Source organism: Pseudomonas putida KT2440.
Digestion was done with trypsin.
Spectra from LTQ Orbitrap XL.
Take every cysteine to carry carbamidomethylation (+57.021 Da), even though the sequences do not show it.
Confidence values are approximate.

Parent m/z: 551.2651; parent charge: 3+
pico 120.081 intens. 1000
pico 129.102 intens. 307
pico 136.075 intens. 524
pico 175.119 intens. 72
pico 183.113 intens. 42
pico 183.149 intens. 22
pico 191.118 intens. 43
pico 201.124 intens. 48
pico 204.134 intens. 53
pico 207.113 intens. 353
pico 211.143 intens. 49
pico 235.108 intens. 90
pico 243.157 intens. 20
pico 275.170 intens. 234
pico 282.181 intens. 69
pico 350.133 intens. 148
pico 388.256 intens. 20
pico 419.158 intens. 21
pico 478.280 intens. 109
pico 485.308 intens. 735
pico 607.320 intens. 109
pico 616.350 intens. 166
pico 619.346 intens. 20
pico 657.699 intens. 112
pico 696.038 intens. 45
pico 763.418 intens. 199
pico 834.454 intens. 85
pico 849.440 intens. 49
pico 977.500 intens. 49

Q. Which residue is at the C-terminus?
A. Lysine, i.e. K.

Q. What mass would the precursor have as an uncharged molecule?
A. 1650.773 Da. Working: subtract the proton mass 1.00728 from the m/z, then multiply by 3.

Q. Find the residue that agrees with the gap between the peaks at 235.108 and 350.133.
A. The gap amounts to 115.025; the matching residue is aspartate (D) at residue mass 115.027.

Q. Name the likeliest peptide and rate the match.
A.
#1 AYDAYSFAFMPLAGK | 99%

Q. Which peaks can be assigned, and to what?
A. 120.081 (Imm-F), 129.102 (y1-H2O+), 136.075 (Imm-Y), 183.149 (internal PL-CO), 204.134 (y2+), 207.113 (a2+), 211.143 (internal PL), 235.108 (b2+), 243.157 (y5++), 275.170 (y3+), 282.181 (internal PLA), 350.133 (b3+), 388.256 (y4+), 485.308 (y5+), 616.350 (y6+), 763.418 (y7+), 834.454 (y8+)

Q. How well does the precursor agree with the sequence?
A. By calculation the m/z is 551.2657, which means an error of -1.1 ppm.

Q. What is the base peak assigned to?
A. The peak at m/z 120.081 is assigned to Imm-F, which represents the immonium ion of phenylalanine.

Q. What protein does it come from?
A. Ubiquinone/menaquinone biosynthesis C-methyltransferase UbiE (ubiE, Q88D17), residues 187 to 201.

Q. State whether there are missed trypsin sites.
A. No.